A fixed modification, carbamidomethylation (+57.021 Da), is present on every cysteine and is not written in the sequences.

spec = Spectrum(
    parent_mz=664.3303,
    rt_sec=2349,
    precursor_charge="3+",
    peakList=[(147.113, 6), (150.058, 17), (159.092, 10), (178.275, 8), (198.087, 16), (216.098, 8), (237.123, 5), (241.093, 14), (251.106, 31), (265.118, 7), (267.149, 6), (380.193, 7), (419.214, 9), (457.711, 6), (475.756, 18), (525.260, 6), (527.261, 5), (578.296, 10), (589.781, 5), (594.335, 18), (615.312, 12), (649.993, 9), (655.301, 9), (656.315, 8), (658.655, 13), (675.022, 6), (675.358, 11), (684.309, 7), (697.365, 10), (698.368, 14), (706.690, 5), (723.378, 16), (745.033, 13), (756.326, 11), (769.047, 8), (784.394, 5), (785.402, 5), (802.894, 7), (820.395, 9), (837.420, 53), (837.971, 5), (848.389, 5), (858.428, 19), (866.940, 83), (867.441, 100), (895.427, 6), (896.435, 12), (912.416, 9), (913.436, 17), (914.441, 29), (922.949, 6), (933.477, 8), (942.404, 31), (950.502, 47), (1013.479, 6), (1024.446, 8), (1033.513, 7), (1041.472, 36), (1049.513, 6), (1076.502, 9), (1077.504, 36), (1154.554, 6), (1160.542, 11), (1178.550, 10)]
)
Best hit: (carb)-SQPERDWVLNEFRSGK [85%]
Modified residues: carbamylation on the N-terminus; Formula: C86H131N27O28; Theoretical neutral mass: 1989.9657 Da; Precursor error: +1.7 ppm; Intensity explained: 56%; Backbone bonds with an ion: 8 of 15; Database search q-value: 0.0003; Observed mass: 1989.969 Da
Ion assignments:
147.113,y1
159.092,immonium W
241.093,b2-H2O
419.214,y7^2+
475.756,y8^2+
578.296,y14^3+
594.335,y5
658.655,prec-NH3^3+
684.309,internal-PERDW
723.378,y6
756.326,b6
820.395,y7-NH3
837.420,y7
858.428,y14-NH3^2+
866.940,y14^2+
867.441,y14^2+ isotope
933.477,y8-NH3
942.404,b7
950.502,y8
1013.479,a8
1024.446,b8-NH3
1041.472,b8
1154.554,b9

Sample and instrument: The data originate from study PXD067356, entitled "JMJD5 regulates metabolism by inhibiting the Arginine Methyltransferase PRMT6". The study's record names Homo sapiens and Mus musculus. Experimental condition: genotype: JMJD5 catalytically dead mutant. The protease here was trypsin. Instrument: Orbitrap Fusion Lumos (fragmentation by HCD).